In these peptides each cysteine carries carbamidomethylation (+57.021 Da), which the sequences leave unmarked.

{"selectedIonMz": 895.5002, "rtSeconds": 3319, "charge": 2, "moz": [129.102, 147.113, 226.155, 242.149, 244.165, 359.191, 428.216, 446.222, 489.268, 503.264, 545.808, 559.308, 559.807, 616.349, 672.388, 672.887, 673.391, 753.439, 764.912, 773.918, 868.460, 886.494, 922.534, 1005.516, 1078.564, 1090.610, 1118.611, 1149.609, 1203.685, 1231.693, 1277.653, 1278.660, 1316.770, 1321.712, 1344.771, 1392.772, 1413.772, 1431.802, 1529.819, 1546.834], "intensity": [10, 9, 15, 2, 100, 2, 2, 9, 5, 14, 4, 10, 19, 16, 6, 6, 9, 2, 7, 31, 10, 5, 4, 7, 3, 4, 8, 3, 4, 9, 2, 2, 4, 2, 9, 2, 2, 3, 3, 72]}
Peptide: GVIQAAGRDHIIISDPK (confidence 0.99)
PTMs: none
Molecular formula: C78H132N24O24
Theoretical neutral mass: 1788.9846 Da
Mass error: +0.7 ppm
Matched intensity: 96%
Source protein: Spore coat protein GerQ (BATR1942_16855, A0ABM5M289)
Order taken from the database: G1-Q4, A6-R8
Labelled peaks:
ion	m/z
a2	129.10
y1	147.11
y2-18	226.16
internal-IQ	242.15
y2	244.17
y3	359.19
y4-18	428.22
y4	446.22
b10(2+)	503.26
y5	559.31
b11(2+)	559.81
b12(2+)	616.35
y6	672.39
b13(2+)	672.89
b13(2+) 13C	673.39
b8	753.44
b15-18(2+)	764.91
b15(2+)	773.92
b9	868.46
p-18(2+)	886.49
y8	922.53
b10	1005.52
a11	1090.61
b11	1118.61
a12	1203.69
b12	1231.69
a13	1316.77
y12	1321.71
b13	1344.77
y13	1392.77
b14-18	1413.77
b14	1431.80
b15-17	1529.82
b15	1546.83

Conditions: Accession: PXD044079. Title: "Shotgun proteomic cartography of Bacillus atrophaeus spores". Species sampled: Bacillus atrophaeus ATCC 9372. Sample details: strain: ATCC 9372; material: spores; extract: SDS-PAGE single band, trypsin digest. The enzyme used for digestion was trypsin. Instrument | Q Exactive HF.